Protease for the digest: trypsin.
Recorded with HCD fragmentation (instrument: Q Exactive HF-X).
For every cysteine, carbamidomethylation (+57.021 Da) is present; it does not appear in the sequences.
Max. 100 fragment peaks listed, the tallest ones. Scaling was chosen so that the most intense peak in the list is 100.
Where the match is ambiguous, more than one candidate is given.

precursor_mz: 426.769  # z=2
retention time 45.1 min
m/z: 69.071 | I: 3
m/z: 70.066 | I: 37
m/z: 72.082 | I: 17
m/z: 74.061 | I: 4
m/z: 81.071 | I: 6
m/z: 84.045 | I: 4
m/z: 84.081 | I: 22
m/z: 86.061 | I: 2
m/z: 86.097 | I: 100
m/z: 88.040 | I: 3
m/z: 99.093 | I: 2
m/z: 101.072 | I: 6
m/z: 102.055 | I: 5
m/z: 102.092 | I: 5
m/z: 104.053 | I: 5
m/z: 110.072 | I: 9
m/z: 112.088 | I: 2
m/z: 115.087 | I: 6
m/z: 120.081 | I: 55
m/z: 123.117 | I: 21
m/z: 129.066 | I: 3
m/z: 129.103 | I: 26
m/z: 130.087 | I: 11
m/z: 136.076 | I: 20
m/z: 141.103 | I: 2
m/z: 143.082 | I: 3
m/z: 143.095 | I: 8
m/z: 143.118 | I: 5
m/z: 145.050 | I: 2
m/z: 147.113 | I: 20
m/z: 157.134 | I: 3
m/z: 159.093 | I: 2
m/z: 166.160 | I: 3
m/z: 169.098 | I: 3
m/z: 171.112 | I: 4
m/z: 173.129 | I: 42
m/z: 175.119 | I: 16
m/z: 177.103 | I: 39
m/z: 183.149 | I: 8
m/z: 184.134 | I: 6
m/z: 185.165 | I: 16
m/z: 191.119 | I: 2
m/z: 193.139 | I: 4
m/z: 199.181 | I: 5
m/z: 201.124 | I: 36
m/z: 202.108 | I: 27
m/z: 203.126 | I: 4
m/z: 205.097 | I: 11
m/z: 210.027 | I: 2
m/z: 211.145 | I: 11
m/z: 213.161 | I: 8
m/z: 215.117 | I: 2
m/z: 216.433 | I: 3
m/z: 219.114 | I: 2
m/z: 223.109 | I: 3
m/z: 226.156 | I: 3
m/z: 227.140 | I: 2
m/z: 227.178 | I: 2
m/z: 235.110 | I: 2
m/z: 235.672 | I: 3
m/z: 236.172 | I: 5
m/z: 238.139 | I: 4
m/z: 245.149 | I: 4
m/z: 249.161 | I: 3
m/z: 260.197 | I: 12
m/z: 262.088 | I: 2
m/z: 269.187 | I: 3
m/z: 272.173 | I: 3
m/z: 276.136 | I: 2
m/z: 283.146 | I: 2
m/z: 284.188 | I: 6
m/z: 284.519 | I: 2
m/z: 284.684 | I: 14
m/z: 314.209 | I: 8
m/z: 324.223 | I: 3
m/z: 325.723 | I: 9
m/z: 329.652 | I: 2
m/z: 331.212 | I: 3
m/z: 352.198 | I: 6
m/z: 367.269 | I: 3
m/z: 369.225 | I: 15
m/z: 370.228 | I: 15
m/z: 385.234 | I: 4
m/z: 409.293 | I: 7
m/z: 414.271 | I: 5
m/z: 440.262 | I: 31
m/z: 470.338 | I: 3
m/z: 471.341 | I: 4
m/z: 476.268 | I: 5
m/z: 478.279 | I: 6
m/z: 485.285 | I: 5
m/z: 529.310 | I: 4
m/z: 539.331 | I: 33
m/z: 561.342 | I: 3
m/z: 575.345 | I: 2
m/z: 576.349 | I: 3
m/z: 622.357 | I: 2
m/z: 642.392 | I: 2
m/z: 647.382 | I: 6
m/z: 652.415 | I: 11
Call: SLIVAPPR (confidence 99%)
Modifications: none
Calculated monoisotopic mass: 851.5229 Da
Explained intensity: 38%
Bond coverage: 6 of 7
Neutral mass: 851.523 Da
Order taken from the database: S1-L2
Peaks accounted for:
y1: 175.119
y2: 272.173
y3: 369.225
y4: 440.262
y5: 539.331
y6: 652.415
b2: 201.124
b3: 314.209
y3-NH3: 352.198
a2: 173.129
immonium P: 70.066
immonium V: 72.082
immonium L/I: 86.097
immonium R-NH3: 112.088